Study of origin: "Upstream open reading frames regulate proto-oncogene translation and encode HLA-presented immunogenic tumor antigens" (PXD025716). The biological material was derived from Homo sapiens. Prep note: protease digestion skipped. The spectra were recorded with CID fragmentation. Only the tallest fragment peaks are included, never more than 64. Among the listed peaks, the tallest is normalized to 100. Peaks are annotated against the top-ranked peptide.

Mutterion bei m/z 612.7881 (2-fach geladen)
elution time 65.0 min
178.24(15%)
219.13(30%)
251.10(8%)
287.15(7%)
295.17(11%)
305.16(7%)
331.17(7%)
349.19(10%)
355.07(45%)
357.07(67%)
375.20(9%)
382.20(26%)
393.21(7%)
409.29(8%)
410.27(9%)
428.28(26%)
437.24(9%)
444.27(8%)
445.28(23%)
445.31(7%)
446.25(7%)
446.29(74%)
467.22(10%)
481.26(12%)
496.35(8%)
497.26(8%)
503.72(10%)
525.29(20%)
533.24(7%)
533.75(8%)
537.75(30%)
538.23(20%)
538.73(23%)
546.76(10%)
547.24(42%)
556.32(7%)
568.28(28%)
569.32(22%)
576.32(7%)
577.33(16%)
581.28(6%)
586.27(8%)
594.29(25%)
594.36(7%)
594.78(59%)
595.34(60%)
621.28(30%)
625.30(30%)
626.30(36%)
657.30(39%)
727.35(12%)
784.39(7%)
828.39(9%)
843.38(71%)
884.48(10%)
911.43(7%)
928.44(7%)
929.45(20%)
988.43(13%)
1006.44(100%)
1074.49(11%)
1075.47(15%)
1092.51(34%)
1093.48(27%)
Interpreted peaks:
| m/z | ion |
|---|---|
| 219.13 | y2+ +SL |
| 382.20 | y3+ +Y |
| 568.28 | y4+ +W |
| 657.30 | b5+ |
| 843.38 | b6+ +W |
| 1006.44 | b7+ +Y |
| 503.72 | b7++ |
| 1093.48 | b8+ +S |
| 547.24 | b8++ |
| 988.43 | b7-H2O+ |
| 538.23 | b8-H2O++ |
| 538.73 | b8-NH3++ |
Rank 1: EHLNYWYSL (near certain)
Modifications: none
Cleavages seen: 4 of 8
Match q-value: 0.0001